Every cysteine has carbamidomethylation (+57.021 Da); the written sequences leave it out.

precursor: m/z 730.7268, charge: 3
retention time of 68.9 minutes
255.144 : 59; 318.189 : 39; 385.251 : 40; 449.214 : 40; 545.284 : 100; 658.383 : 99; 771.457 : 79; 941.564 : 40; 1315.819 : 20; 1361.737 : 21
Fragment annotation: [(385.251, "y3 +LPR"), (545.284, "y4 +C"), (658.383, "y5 +I"), (771.457, "y6 +L"), (941.564, "y8 +GL"), (318.189, "b3 +FGL"), (255.144, "y2-NH3")]
Plausible peptides: {"FGLLQGTSAETSGGLLICLPR": "90%"}
Mods: only the fixed ones
Calculated mass: 2189.1514 Da
Order not shown by the fragments: F1-L3, L4-G13, G14-L15, L19-R21

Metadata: Cleaved with trypsin.